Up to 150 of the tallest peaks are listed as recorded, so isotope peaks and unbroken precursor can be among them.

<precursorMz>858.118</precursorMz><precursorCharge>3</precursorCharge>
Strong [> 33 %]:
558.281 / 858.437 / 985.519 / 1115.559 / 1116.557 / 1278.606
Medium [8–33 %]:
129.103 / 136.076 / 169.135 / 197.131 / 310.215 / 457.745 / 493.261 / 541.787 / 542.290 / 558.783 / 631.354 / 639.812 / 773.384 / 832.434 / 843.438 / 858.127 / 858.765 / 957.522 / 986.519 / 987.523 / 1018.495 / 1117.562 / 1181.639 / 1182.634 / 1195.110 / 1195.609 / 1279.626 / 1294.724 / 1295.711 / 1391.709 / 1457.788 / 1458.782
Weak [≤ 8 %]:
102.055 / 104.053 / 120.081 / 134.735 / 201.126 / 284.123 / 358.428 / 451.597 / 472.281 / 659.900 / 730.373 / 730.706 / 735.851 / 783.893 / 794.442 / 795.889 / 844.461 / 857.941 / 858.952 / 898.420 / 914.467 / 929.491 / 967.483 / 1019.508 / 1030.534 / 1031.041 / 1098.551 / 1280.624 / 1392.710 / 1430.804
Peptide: VRDLFPDAAPVIYPGENGLEMIR, probability 0.90
Theoretical neutral mass: 2571.3155 Da
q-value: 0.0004
From protein: LarA-like N-terminal domain-containing protein (SAMN02745219_01411, A0A1M6F9H2)
Residues: 38-60
Specificity: one end was not made by the enzyme
Stretches of unproven order: V1-F5, P6-D7, G15-E16, N17-R23
Assignments: 832.43: y7 | 1018.50: y9 | 1115.56: y10 | 558.28: y10++ | 1278.61: y11 | 639.81: y11++ | 1391.71: y12 | 631.35: b5 | 843.44: b7 | 914.47: b8 | 457.75: b8++ | 985.52: b9 | 493.26: b9++ | 541.79: b10++ | 1181.64: b11 | 1294.72: b12 | 1457.79: b13 | 1098.55: y10-NH3 | 967.48: b9-H2O | 957.52: a9 | 169.14: internal PV-CO | 197.13: internal PV | 284.12: internal PDA | 310.22: internal PVI | 102.06: imm E | 104.05: imm M | 120.08: imm F | 136.08: imm Y | 542.29: b10++ isotope | 558.78: y10++ isotope | 986.52: b9 isotope | 987.52: b9 2nd isotope | 1116.56: y10 isotope | 1117.56: y10 2nd isotope | 1182.63: b11 isotope | 1392.71: y12 isotope | 1458.78: b13 isotope

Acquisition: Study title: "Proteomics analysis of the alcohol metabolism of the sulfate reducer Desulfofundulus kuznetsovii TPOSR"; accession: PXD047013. Biological source: Desulfofundulus sp. TPOSR. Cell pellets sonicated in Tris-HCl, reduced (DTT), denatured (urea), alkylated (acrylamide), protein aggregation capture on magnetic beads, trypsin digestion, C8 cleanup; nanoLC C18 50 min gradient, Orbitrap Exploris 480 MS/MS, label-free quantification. Sample details: strain: TPOSR (DSM 110707); genome: GCF_011393055.1; material: cells; treatment: methanol (20 mM) as electron donor; time: mid-exponential phase. The sample was digested using trypsin. Precursors were fragmented using HCD; instrument: Orbitrap Exploris 480.